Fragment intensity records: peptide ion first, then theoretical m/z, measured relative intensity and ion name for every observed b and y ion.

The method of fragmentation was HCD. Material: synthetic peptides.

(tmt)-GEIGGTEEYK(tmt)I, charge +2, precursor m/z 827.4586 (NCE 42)
#1 287.192: 250 b1
#2 416.234: 999 b2
#3 489.360: 230 y2
#4 529.318: 230 b3
#5 586.340: 190 b4
#6 643.361: 170 b5
#7 652.423: 200 y3
#8 744.409: 130 b6
#9 761.911: 40 b10++
#10 781.466: 100 y4
#11 873.452: 210 b7
#12 910.508: 40 y5
#13 1002.494: 220 b8
#14 1011.556: 20 y6
#15 1068.578: 40 y7
#16 1125.599: 110 y8
#17 1165.557: 80 b9
#18 1238.683: 40 y9
#19 1367.726: 30 y10

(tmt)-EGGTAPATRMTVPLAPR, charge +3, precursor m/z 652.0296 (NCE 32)
#1 175.119: 380 y1
#2 272.172: 310 y2
#3 277.176: 100 y5++
#4 343.209: 80 y3
#5 359.213: 260 b1
#6 416.234: 70 b2
#7 456.293: 50 y4
#8 473.256: 50 b3
#9 520.805: 30 y9++
#10 535.793: 160 b9++
#11 553.346: 709 y5
#12 571.329: 50 y10++
#13 574.303: 370 b4
#14 601.313: 80 b10++
#15 645.341: 999 b5
#16 651.837: 390 b11++
#17 655.374: 140 y12++
#18 690.893: 100 y13++
#19 701.372: 539 b12++
#20 741.417: 80 y14++
#21 742.393: 50 b6
#22 749.898: 190 b13++
#23 753.462: 320 y7
#24 769.927: 40 y15++
#25 798.438: 460 y16++
#26 806.440: 440 b14++
#27 813.430: 220 b7
#28 841.958: 370 b15++
#29 884.502: 450 y8
#30 890.485: 140 b16++
#31 914.478: 90 b8
#32 1401.736: 40 b12
#33 1498.789: 30 b13

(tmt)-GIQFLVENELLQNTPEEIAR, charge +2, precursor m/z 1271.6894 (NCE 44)
#1 175.119: 360 y1
#2 246.156: 80 y2
#3 287.192: 869 b1
#4 359.240: 170 y3
#5 400.276: 599 b2
#6 488.283: 170 y4
#7 528.334: 999 b3
#8 617.325: 30 y5
#9 675.403: 619 b4
#10 714.378: 200 y6
#11 788.487: 390 b5
#12 815.426: 50 y7
#13 887.555: 150 b6
#14 929.469: 50 y8
#15 1016.598: 90 b7
#16 1057.527: 30 y9
#17 1130.641: 50 b8
#18 1170.611: 30 y10
#19 1259.683: 60 b9
#20 1283.695: 40 y11
#21 1372.767: 10 b10
#22 1412.738: 10 y12
#23 1526.781: 20 y13
#24 1655.823: 20 y14

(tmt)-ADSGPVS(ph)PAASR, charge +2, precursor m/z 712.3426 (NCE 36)
#1 175.119: 759 y1
#2 262.151: 160 y2
#3 301.207: 250 b1
#4 333.188: 120 y3
#5 404.225: 50 y4
#6 416.234: 849 b2
#7 501.278: 999 y5
#8 503.266: 210 b3
#9 560.288: 529 b4
#10 657.341: 140 b5
#11 756.409: 160 b6
#12 767.345: 70 y7

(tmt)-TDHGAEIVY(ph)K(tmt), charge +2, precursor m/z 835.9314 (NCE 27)
#1 331.218: 90 b1
#2 376.276: 100 y1
#3 446.245: 999 b2
#4 583.304: 170 b3
#5 613.313: 40 y8++
#6 619.305: 190 y2
#7 640.325: 70 b4
#8 670.826: 60 y9++
#9 711.362: 140 b5
#10 718.374: 160 y3
#11 831.458: 250 y4
#12 840.405: 190 b6
#13 953.489: 100 b7
#14 960.500: 60 y5
#15 1052.557: 100 b8
#16 1088.559: 150 y7
#17 1225.618: 430 y8

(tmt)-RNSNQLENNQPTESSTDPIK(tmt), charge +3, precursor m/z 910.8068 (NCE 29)
#1 293.710: 40 y3++
#2 376.276: 200 y1
#3 386.271: 20 b1
#4 415.228: 30 b5++
#5 471.770: 20 b6++
#6 489.360: 40 y2
#7 536.291: 90 b7++
#8 586.413: 999 y3
#9 593.312: 70 b8++
#10 650.334: 190 b9++
#11 652.351: 90 y10++
#12 701.440: 100 y4
#13 714.363: 500 b10++
#14 762.889: 30 b11++
#15 802.487: 90 y5
#16 813.413: 90 b12++
#17 829.448: 30 b5
#18 877.935: 150 b13++
#19 889.519: 120 y6
#20 921.451: 70 b14++
#21 942.532: 40 b6
#22 964.967: 40 b15++
#23 976.551: 170 y7
#24 1015.516: 30 y16++
#25 1071.574: 80 b7
#26 1072.537: 40 y17++
#27 1073.004: 380 b17++
#28 1105.594: 70 y8
#29 1178.072: 20 b19++
#30 1185.617: 40 b8
#31 1206.641: 50 y9
#32 1299.660: 90 b9
#33 1303.694: 300 y10
#34 1427.719: 180 b10

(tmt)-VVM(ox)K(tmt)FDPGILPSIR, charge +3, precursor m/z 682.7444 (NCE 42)
#1 175.119: 270 y1
#2 288.203: 20 y2
#3 329.239: 300 b1
#4 375.235: 10 y3
#5 428.307: 150 b2
#6 472.288: 160 y4
#7 585.372: 60 y5
#8 597.852: 100 b6++
#9 674.889: 30 b8++
#10 698.456: 20 y6
#11 731.431: 10 b9++
#12 736.445: 30 y11++
#13 755.477: 30 y7
#14 836.499: 20 b11++
#15 852.530: 999 y8
#16 967.557: 10 y9
#17 1114.625: 10 y10

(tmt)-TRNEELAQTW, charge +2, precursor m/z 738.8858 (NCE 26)
#1 205.097: 250 y1
#2 306.145: 500 y2
#3 586.317: 999 b8++
#4 636.841: 999 b9++
#5 1043.568: 250 b7
#6 1171.627: 500 b8

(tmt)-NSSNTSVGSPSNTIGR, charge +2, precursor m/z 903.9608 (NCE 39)
#1 175.119: 490 y1
#2 232.140: 300 y2
#3 344.213: 999 b1
#4 345.224: 260 y3
#5 431.245: 539 b2
#6 446.272: 240 y4
#7 518.277: 390 b3
#8 560.315: 140 y5
#9 632.320: 549 b4
#10 647.347: 60 y6
#11 732.358: 80 y15++
#12 733.368: 500 b5
#13 744.400: 679 y7
#14 820.400: 849 b6
#15 831.432: 210 y8
#16 888.453: 849 y9
#17 919.468: 589 b7
#18 976.490: 430 b8
#19 987.522: 270 y10
#20 1063.522: 749 b9
#21 1074.554: 420 y11
#22 1175.601: 340 y12
#23 1247.607: 60 b11
#24 1289.644: 220 y13
#25 1361.649: 90 b12
#26 1376.676: 300 y14
#27 1462.697: 60 b13
#28 1463.708: 360 y15

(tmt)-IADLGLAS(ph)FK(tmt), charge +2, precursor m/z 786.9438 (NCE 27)
#1 343.254: 310 b1
#2 376.276: 340 y1
#3 414.291: 210 b2
#4 523.344: 539 y2
#5 529.318: 999 b3
#6 642.402: 290 b4
#7 690.343: 180 y3
#8 699.424: 90 b5
#9 812.508: 250 b6
#10 874.464: 80 y5
#11 883.545: 140 b7
#12 931.485: 100 y6
#13 1044.569: 230 y7

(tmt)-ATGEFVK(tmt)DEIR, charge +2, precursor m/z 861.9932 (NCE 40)
#1 175.119: 689 y1
#2 288.203: 999 y2
#3 301.207: 549 b1
#4 417.246: 979 y3
#5 459.276: 160 b3
#6 532.273: 140 y4
#7 568.337: 70 y7++
#8 588.319: 440 b4
#9 596.361: 60 b7++
#10 653.874: 360 b8++
#11 718.395: 230 b9++
#12 735.387: 320 b5
#13 774.937: 100 b10++
#14 834.456: 170 b6
#15 889.530: 100 y5
#16 988.599: 60 y6
#17 1135.667: 130 y7
#18 1264.710: 30 y8
#19 1306.741: 130 b8
#20 1321.731: 90 y9
#21 1422.779: 110 y10
#22 1435.783: 50 b9

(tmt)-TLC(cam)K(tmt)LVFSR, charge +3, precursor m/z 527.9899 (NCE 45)
#1 175.119: 939 y1
#2 262.151: 170 y2
#3 331.218: 430 b1
#4 409.219: 220 y3
#5 444.302: 270 b2
#6 481.299: 999 b4++
#7 489.819: 40 y6++
#8 508.288: 200 y4
#9 537.841: 549 b5++
#10 569.834: 90 y7++
#11 587.375: 200 b6++
#12 604.333: 210 b3
#13 621.372: 470 y5
#14 626.376: 100 y8++
#15 660.909: 30 b7++
#16 704.425: 110 b8++
#17 961.591: 20 b4
#18 978.630: 20 y6
#19 1138.660: 40 y7